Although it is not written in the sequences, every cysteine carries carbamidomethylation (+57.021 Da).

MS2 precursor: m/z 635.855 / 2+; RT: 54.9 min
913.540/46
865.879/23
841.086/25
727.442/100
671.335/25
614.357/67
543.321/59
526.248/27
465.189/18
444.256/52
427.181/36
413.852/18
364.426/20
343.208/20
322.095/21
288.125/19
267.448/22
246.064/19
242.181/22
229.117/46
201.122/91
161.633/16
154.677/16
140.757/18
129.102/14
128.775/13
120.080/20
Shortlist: {"DLESVLAVTAPR": 0.99}
Molecular formula: C55H95N15O19
Calculated monoisotopic mass: 1269.6929 Da
Bonds covered: 7 of 11
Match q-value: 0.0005
Neutral mass: 1269.695 Da
Stretches of unproven order: D1-L2, S4-V5, A10-R12
Ion assignments: 201.122 a2+; 229.117 b2+; 343.208 y3+; 427.181 b4-H2O+; 444.256 y4+; 526.248 b5-H2O+; 543.321 y5+; 614.357 y6+; 727.442 y7+; 913.540 y9+

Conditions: The sample was taken from Mycolicibacterium smegmatis. Sample details: material: cells; genotype: CarD-FLAG; treatment: anhydrotetracycline induction; dose: 1 ng/mL anhydrotetracycline; time: stationary phase (24 h); medium: Middlebrook 7H9 with 0.2% glycerol and 0.05% Tween 80; extract: anti-FLAG immunoprecipitation eluate. Proteins were proteolysed with trypsin. Fragment spectra were generated by HCD and measured on Orbitrap Fusion Lumos.